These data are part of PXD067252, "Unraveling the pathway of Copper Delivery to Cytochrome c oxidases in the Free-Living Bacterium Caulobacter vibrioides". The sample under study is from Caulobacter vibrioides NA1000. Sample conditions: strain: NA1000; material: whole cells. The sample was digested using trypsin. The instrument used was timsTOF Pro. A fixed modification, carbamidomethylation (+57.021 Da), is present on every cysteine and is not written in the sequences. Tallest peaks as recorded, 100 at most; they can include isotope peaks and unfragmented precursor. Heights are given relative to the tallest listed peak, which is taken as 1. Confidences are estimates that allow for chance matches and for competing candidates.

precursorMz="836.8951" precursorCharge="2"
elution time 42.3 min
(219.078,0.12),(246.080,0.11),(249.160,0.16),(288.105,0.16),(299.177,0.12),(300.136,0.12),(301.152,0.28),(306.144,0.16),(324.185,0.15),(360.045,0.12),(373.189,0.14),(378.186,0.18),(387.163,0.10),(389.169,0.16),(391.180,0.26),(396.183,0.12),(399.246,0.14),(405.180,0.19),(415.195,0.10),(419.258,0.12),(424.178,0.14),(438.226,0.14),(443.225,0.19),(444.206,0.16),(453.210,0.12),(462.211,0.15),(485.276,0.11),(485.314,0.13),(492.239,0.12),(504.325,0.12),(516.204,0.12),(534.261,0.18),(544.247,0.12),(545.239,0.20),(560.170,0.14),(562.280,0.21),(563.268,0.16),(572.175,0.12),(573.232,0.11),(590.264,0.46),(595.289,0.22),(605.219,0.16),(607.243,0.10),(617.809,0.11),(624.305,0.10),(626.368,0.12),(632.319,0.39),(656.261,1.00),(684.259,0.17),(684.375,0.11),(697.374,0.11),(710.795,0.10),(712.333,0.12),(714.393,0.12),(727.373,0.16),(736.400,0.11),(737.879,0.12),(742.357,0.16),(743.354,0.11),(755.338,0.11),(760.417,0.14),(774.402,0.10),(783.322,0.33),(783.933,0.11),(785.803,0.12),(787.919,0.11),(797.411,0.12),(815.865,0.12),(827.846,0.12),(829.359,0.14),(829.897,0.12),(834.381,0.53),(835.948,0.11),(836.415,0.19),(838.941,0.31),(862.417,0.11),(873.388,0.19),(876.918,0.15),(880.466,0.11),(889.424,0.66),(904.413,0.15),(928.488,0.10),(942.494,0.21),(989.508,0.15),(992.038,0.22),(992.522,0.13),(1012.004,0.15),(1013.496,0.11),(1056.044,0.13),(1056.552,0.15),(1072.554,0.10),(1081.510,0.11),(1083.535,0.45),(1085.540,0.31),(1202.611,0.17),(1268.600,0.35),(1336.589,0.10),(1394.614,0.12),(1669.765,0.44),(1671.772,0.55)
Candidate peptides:
1) AM(ox)SVNAPIMFFASDR: highly likely, 90%
Chemical formula: C73H113N19O22S2 | Mass error: +0.4 ppm | Explained intensity: 15% | Protein: Peptide chain release factor 3 (prfC, A0A0H3C769) | Protein's organism: Caulobacter vibrioides
Labelled peaks:
b2	219.078
b3-H2O	288.105
b4-H2O	387.163
b4	405.180
b6-NH3	573.232
b6	590.264
y5	595.289
b8-CH4SO	736.400
y6	742.357
y6 M+1	743.354
y7	873.388
y9	1083.535
y11	1268.600